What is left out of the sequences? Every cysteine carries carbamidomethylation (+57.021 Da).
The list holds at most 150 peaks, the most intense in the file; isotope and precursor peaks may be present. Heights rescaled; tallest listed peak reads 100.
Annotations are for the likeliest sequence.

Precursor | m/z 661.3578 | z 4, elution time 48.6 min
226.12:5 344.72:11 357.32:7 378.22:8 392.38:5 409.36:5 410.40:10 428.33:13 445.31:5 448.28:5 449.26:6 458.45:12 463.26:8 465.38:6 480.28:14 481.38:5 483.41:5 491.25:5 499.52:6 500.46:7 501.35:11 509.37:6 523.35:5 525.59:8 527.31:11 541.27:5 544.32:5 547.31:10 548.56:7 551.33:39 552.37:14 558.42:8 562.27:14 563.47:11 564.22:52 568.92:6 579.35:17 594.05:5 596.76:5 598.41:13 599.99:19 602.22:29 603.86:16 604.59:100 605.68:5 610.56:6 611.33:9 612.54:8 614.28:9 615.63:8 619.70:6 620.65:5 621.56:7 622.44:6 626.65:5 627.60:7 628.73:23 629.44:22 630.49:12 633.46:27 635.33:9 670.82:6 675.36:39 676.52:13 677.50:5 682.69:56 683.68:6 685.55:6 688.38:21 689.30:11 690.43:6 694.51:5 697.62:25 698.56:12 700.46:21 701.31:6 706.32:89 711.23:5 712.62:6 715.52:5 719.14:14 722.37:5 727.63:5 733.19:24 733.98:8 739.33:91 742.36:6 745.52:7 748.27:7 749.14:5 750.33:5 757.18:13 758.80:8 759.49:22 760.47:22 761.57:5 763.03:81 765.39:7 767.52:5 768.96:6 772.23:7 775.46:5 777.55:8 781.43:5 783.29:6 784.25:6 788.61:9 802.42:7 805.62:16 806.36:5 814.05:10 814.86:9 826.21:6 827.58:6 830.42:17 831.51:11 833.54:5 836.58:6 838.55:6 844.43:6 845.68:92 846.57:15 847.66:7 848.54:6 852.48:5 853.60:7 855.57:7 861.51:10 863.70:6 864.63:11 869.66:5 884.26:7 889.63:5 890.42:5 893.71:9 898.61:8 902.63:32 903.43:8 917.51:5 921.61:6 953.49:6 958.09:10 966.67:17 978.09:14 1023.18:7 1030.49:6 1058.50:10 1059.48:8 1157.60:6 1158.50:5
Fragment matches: 409.36 (y3 +AYR), 480.28 (y4 +A), 551.33 (y5 +A), 688.38 (y6 +H), 344.72 (y6²⁺), 458.45 (y8²⁺ +NL), 1157.60 (y10 +IE), 579.35 (y10²⁺), 697.62 (y12²⁺ +HV), 845.68 (y15²⁺ +PQA), 564.22 (y15³⁺), 902.63 (y16²⁺ +N), 602.22 (y16³⁺), 966.67 (y17²⁺ +Q), 682.69 (y18³⁺ +L), 1058.50 (y19²⁺ +A), 706.32 (y19³⁺), 739.33 (y20³⁺ +V), 763.03 (y21³⁺ +A), 805.62 (y22³⁺ +K), 357.32 (b3 +IDK), 428.33 (b4 +A), 527.31 (b5 +V), 598.41 (b6 +A), 953.49 (b9 +LQN), 864.63 (b16²⁺), 978.09 (b18²⁺ +NL), 463.26 (y4-NH3 or b13³⁺), 481.38 (y4 iso1), 552.37 (y5 iso1), 689.30 (y6 iso1)
Peptide call: IDKAVALQNPQAHVIENLHAAAYR
How sure: 99%
Monoisotopic mass: 2641.4089 Da
Error: -2.6 ppm
Protein: Cytochrome b-c1 complex subunit 2, mitochondrial (UQCRC2, P23004)
Stretches of unproven order: I1-D2, P10-A12, H13-V14, I15-E16, N17-L18, A22-R24

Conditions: Origin (species): Bos taurus. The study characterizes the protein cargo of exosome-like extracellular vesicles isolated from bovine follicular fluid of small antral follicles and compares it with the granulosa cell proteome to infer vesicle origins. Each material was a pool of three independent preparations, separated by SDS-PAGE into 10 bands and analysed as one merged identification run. Conditions of this sample: material: granulosa cells; setting: small antral follicles 3-6 mm; extract: SDS-PAGE 10 bands, in-gel trypsin digest. Peptides were produced with trypsin as the protease. Data were collected on LTQ Orbitrap Velos. Fragments were measured at unit resolution, so match them within 0.5 m/z.